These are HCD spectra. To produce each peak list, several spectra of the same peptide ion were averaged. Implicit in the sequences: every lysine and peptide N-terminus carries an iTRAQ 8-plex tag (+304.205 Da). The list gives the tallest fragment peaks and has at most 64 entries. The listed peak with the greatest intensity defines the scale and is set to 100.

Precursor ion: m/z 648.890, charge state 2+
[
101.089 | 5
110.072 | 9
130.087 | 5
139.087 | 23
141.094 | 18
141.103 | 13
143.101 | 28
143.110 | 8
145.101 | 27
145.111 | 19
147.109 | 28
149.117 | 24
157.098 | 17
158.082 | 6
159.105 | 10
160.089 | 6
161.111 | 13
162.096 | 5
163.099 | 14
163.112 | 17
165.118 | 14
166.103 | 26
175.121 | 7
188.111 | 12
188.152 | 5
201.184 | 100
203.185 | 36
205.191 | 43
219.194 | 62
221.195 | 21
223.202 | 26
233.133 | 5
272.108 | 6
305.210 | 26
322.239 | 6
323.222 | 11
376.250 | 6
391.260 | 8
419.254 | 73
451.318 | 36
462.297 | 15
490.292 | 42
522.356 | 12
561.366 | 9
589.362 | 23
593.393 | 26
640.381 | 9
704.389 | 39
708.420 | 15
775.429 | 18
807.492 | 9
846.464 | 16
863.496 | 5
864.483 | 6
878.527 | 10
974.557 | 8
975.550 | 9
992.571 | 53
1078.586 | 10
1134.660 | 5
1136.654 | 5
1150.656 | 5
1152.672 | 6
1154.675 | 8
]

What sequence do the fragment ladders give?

Converting the precursor at m/z 648.890 (2+) to neutral mass gives 1295.765 Da.

y ions in order from the C-terminus, measured from water plus a proton (19.018):
y1 451.318: +432.300 = K(+304.21)
y2 522.356: +71.038 = A
y3 593.393: +71.037 = A
y4 708.420: +115.027 = D
y5 807.492: +99.072 = V
y6 878.527: +71.035 = A
From: last y ion; to: whole peptide (MH+); difference: 418.25 = N with the terminal +304.21

b ions read from the N-terminal end; the starting point is a proton (1.007):
b1 419.254: +418.247 = N with the terminal +304.21
b2 490.292: +71.038 = A
b3 589.362: +99.070 = V
b4 704.389: +115.027 = D
b5 775.429: +71.040 = A
b6 846.464: +71.035 = A
Delta (MH+ - H2O - last b): 432.30 = K(+304.21)

Calculated mass 1295.766 Da; matched peptide NAVDAAK.

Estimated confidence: 0.99
Fragment assignments: intact tag = 305.210, a(1) = 391.260, b(1) = 419.254, y(1) = 451.318, a(2) = 462.297, b(2) = 490.292, y(2) = 522.356, a(3) = 561.366, b(3) = 589.362, y(3) = 593.393, p-17^2 = 640.381, b(4) = 704.389, y(4) = 708.420, b(5) = 775.429, y(5) = 807.492, b(6) = 846.464, y(6) = 878.527